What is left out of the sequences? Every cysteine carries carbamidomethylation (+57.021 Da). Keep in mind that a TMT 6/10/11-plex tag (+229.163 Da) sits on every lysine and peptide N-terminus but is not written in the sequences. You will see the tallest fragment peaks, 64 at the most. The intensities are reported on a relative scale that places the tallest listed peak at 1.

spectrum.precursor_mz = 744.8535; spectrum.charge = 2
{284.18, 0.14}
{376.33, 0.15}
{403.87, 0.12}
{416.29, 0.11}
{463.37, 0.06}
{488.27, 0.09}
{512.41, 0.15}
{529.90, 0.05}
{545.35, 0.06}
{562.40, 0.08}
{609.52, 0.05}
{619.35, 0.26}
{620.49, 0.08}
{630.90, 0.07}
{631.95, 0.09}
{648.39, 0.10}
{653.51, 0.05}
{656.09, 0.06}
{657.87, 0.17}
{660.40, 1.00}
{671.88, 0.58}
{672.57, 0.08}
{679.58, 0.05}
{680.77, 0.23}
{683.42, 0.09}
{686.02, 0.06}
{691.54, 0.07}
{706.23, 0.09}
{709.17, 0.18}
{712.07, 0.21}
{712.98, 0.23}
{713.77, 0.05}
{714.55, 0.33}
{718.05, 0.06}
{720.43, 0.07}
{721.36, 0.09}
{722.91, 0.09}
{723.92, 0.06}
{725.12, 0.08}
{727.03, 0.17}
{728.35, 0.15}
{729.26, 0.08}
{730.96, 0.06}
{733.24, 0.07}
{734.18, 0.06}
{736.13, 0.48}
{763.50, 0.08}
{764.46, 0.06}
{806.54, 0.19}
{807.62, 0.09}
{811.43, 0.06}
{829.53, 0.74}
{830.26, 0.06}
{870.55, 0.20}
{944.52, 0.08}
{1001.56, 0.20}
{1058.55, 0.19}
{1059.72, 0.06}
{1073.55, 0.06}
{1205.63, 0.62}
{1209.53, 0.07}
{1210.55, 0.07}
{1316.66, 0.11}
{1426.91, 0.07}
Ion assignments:
mz,ion
284.18,y2
416.29,b2
488.27,y4
545.35,b3
619.35,y5
620.49,y5 M+1
660.40,b4
671.88,b10++
736.13,precursor-H2O++
811.43,y7-H2O
829.53,y7
870.55,b6
944.52,y8
1001.56,b7
1058.55,b8
1059.72,b8 M+1
1073.55,y9
1205.63,b9
Sequences that fit:
- ADEDPIMGFHQ (confident)
Modifications: only the fixed ones; Molecular formula: C62[13C]4H98N15[15N]O21S; Calculated mass: 1487.6918 Da; Precursor error: +0.5 ppm; Intensity explained: 52%; Species: Homo sapiens; Neutral mass: 1487.692 Da; Peptide ends: one end was not made by the enzyme; Order not shown by the fragments: A1-D2, P5-I6

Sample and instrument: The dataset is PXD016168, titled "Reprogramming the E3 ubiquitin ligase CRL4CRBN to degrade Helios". The analysed material came from Homo sapiens. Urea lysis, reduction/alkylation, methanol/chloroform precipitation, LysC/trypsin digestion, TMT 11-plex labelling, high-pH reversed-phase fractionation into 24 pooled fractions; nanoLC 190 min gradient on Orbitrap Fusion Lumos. Recorded for this sample: run type: fraction series; strain: Jurkat; material: cells; health: T-cell acute lymphoblastic leukemia cell line; time: 4 hours; tmt channels: vehicle (DMSO) x3, ALV1 1 µM, ALV2 1 µM; fraction: 16. Protein cleavage by trypsin. The mass spectrometer used was Orbitrap Fusion Lumos, with CID as the fragmentation method. Fragment masses are of low resolution, good to about 0.5 m/z.